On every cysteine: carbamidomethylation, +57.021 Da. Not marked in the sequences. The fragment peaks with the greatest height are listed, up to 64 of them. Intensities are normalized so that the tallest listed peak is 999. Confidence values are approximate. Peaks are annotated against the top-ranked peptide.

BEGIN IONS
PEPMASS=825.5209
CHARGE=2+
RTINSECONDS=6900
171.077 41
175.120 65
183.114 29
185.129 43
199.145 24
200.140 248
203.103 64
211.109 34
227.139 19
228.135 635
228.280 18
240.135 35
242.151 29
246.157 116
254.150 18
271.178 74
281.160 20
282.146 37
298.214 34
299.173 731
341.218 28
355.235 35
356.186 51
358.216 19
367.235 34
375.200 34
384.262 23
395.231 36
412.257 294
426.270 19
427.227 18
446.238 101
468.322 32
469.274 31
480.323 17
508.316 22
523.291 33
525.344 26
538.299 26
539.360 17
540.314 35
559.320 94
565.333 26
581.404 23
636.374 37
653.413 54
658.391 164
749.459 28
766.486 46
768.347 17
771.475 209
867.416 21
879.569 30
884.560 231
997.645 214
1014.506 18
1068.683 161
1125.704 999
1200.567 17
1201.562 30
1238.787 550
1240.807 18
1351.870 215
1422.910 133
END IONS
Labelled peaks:
y1 +R 175.120
y2 +A 246.157
y3 +E 375.200
y4 +A 446.238
y5 +L 559.320
y6 +V 658.391
y7 +L 771.475
y8 +L 884.560
y9 +L 997.645
y10 +A 1068.683
y11 +G 1125.704
y12 +I 1238.787
y13 +L 1351.870
y14 +A 1422.910
b2 +NL 228.135
b3 +A 299.173
b4 +L 412.257
b5 +I 525.344
b8 +GAL 766.486
b9 +L 879.569
b2-NH3 211.109
b3-H2O 281.160
b3-NH3 282.146
b4-NH3 395.231
b5-NH3 508.316
b6-NH3 565.333
b7-NH3 636.374
b8-NH3 749.459
a2 200.140
a3 271.178
a4 384.262
int. LA 185.129
int. IGA 242.151
int. LAL 298.214
int. ALIG 355.235
Call: NLALIGALLLVLAEAR
Match confidence: high
Calculated mass: 1649.0240 Da
Mass error: +2.0 ppm
Matched intensity: 88%
Bond coverage: 14 of 15
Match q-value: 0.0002
Protein's organism: Bombyx mori
Neutral mass: 1649.027 Da
Order not shown by the fragments: N1-L2

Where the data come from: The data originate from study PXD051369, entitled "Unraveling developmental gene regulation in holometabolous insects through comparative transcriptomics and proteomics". Sample origin: Bombyx mori. Sample conditions: material: whole animal; time: pupa, day 3 post-pupation; stage: pupa. The enzyme used for digestion was trypsin. Measured on Orbitrap Exploris 480 (HCD).